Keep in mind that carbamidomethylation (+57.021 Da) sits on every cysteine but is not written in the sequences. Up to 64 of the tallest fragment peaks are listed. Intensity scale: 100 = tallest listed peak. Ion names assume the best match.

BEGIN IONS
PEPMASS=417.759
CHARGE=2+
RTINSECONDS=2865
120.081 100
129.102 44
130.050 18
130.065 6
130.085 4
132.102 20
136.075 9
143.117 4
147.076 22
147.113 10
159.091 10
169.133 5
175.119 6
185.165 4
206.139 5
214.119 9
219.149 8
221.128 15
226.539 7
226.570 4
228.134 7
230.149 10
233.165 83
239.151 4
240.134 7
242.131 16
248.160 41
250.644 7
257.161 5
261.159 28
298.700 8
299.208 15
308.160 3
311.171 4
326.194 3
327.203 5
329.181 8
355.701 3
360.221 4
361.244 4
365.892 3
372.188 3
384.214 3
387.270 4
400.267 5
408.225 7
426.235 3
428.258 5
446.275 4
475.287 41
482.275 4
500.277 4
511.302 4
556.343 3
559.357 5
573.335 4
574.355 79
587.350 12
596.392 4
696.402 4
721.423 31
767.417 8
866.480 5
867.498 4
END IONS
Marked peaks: 147.113 is y1+ +K | 248.160 is y2+ +T | 361.244 is y3+ +I | 475.287 is y5+ +GG | 574.355 is y6+ +V | 721.423 is y7+ +F | 261.159 is b2+ +LF | 587.350 is b6+ | 129.102 is y1-H2O+ | 130.085 is y1-NH3+ | 230.149 is y2-H2O+ | 556.343 is y6-H2O+ | 233.165 is a2+ | 559.357 is a6+ | 214.119 is internal VGG | 228.134 is internal GGI | 327.203 is internal VGGI | 329.181 is internal GGIT | 120.081 is F immonium
Peptide call: LFVGGITK
Match probability: 99%
Molecular formula: C40H67N9O10
Calculated monoisotopic mass: 833.5011 Da
Explained intensity: 63%
Cleavages seen: 6 of 7
Organism: Fervidobacterium pennivorans
Residues the ladder does not order: none
Looks chimeric with: IGVIVGHADIVR/3 at m/z 416.92, with 175.119 is y1+ | 387.270 is y3+ | 573.335 is y5+ | 767.417 is y7+ | 866.480 is y8+

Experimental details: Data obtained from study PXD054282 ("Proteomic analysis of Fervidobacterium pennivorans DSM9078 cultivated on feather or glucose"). The material is from Fervidobacterium pennivorans DSM 9078. Conditions of this sample: strain: DSM 9078; genome: CP003260. The protease here was trypsin. The data come from Orbitrap Exploris 480.